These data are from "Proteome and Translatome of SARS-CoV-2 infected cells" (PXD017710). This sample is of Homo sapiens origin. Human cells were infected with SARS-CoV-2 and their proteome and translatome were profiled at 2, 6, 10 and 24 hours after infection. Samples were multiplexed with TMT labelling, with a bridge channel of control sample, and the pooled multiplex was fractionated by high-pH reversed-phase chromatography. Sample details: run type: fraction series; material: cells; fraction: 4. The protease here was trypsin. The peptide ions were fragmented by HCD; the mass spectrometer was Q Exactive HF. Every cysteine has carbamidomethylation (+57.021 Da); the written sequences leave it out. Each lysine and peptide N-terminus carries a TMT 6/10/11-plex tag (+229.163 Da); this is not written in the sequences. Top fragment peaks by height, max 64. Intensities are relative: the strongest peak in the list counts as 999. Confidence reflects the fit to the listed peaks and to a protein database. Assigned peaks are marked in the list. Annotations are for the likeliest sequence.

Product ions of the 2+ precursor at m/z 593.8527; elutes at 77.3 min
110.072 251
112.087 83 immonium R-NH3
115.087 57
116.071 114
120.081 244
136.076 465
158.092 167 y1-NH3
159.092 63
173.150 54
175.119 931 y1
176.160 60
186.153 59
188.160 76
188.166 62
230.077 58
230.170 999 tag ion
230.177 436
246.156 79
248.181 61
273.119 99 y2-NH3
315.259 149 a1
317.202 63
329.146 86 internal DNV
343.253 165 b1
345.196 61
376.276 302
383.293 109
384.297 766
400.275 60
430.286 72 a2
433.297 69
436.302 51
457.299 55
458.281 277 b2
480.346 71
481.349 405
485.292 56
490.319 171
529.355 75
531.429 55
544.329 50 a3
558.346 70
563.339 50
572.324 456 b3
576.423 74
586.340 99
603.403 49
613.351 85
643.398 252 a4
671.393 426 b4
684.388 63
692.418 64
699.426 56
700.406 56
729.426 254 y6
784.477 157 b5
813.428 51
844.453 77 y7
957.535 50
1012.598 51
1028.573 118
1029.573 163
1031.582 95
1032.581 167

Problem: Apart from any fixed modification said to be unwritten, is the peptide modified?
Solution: No, none to report.

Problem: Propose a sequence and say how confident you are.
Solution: LDNVLLDR
How sure: secure
Close rivals: none

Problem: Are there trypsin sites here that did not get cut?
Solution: There are none.

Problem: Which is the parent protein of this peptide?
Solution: Protein kinase C delta type (PRKCD, Q05655), residues 476 to 483.